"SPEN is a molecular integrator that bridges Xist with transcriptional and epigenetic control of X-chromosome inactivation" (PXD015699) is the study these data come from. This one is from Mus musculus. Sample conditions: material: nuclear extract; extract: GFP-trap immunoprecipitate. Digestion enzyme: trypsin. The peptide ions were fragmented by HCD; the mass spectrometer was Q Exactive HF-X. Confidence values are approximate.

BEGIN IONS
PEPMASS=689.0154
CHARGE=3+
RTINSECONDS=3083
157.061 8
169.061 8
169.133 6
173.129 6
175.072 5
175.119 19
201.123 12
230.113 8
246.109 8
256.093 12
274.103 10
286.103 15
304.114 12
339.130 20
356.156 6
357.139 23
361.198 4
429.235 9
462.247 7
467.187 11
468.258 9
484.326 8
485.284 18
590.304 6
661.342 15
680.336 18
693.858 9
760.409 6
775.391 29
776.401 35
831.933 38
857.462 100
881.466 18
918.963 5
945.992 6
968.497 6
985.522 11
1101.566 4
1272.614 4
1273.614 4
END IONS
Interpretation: SSEVLYERPQPVPSFSSR, 90%
PTMs: none
Elemental formula: C91H141N25O30
Calculated mass: 2064.0276 Da
Intensity explained: 34%
Neutral mass: 2064.024 Da
Order taken from the database: E7-R8, P9-V12, P13-S17
Ions assigned: 157.061 = b2-H2O, 175.072 = b2, 175.119 = y1, 286.103 = b3-H2O, 304.114 = b3, 429.235 = int. SEVL, 680.336 = y6, 693.858 = y12^2, 775.391 = y13^2, 831.933 = y14^2, 881.466 = y15^2, 945.992 = y16^2, 1101.566 = y10